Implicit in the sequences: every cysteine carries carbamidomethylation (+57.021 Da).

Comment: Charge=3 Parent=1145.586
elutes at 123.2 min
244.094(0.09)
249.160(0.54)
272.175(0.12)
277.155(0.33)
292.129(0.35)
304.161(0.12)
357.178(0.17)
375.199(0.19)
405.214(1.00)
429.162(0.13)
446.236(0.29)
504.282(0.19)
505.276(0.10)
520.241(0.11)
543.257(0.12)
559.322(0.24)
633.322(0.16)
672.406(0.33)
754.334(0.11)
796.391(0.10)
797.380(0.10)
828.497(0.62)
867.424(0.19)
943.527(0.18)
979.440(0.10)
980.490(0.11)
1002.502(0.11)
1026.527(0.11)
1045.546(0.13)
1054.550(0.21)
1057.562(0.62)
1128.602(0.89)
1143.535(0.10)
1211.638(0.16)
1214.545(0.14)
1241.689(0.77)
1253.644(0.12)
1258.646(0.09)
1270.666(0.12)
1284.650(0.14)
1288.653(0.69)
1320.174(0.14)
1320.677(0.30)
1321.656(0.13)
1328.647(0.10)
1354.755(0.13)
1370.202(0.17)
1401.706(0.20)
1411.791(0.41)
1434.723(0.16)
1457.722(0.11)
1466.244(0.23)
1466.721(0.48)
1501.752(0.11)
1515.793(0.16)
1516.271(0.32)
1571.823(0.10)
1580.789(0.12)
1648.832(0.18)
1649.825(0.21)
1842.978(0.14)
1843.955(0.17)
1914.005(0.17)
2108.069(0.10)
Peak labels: {"304.161": "y2 +ER", "375.199": "y3 +A", "446.236": "y4 +A", "559.322": "y5 +L", "672.406": "y6 +L", "828.497": "y8 +GV", "943.527": "y9 +D", "1057.562": "y10 +N", "1128.602": "y11 +A", "1241.689": "y12 +L", "1354.755": "y13 +I", "1411.791": "y14 +G", "1842.978": "y18", "1914.005": "y19 +A", "2108.069": "y21 +GH", "1054.550": "y21++", "1284.650": "y25++", "1320.174": "y26++ +A", "1401.706": "y27++ +Y", "1466.244": "y28++ +E", "277.155": "b2 +LY", "405.214": "b3 +Q", "504.282": "b4 +V", "633.322": "b5 +E", "796.391": "b6 +Y", "867.424": "b7 +A", "1214.545": "b10 +M[+15.9949]EA", "1045.546": "y21-H2O++", "1457.722": "y28-NH3++", "249.160": "a2", "292.129": "internal YQ", "357.178": "internal QVE", "520.241": "internal YQVE", "1320.677": "y26++ isotope"}
Top candidate: LYQVEYAM[+15.9949]EAIGHAGTCLGILANDGVLLAAER
Reliability: 99%
PTMs: oxidation on M8
Molecular formula: C150H240N40O48S2
Calculated monoisotopic mass: 3433.7010 Da
Bond coverage: 22 of 31
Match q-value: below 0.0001
From protein: Proteasome subunit alpha type-4 (PSMA4, P25789)
Protein's organism: Homo sapiens
Precursor neutral mass: 3433.736 Da
Order taken from the database: L1-Y2, M8-A10, G12-H13, G15-L18, G25-V26, E31-R32

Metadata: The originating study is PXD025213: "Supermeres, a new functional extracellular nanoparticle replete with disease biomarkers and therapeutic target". This sample is of Homo sapiens origin. Digestion of the proteins employed trypsin. Fragmentation was carried out by HCD, with Q Exactive Plus as the instrument.